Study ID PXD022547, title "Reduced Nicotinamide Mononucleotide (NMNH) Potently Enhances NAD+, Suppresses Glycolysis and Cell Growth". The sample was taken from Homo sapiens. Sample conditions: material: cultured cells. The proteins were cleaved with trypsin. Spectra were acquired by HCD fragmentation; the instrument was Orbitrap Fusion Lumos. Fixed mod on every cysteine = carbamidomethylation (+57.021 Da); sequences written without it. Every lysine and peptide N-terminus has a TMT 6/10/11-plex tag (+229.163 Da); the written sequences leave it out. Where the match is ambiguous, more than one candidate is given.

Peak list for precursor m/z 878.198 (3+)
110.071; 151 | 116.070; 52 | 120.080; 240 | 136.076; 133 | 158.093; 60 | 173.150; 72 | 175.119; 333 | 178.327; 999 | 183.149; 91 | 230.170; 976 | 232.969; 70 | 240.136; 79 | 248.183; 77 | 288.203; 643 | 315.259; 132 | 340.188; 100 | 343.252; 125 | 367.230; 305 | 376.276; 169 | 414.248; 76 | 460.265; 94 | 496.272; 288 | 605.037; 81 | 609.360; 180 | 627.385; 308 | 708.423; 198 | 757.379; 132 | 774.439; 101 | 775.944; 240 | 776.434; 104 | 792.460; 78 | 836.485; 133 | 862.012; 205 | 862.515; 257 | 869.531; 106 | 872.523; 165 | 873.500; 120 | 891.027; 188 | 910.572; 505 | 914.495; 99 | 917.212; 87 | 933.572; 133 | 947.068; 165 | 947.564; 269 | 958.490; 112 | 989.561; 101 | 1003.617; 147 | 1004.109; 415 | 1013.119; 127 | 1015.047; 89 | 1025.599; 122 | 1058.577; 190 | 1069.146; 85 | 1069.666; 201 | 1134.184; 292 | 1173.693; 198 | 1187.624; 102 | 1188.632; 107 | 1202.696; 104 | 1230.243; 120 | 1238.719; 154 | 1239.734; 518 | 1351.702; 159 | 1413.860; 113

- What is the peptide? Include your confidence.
  1. HEIVQTLSLKDGLIPLEIR, probability 0.99

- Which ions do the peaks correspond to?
  175.119 → y1
288.203 → y2
627.385 → y5
910.572 → y8
1025.599 → y9
367.230 → b1
496.272 → b2
609.360 → b3
708.423 → b4
836.485 → b5
862.012 → b11(2+)
947.068 → b13(2+)
1003.617 → b14(2+)
158.093 → y1-NH3
1004.109 → y16-NH3(2+)
460.265 → b6-H2O(2+)
872.523 → prec-NH3(3+)
340.188 → internal PLE
110.071 → H immonium
230.170 → intact tag
862.515 → b11(2+)+i
947.564 → b13(2+)+i

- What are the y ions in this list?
  y1, y2, y5, y8 and y9.

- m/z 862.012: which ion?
  The signal at m/z 862.012 corresponds to b11(2+), namely the first 11 residues (HEIVQTLSLKD), charge 2+.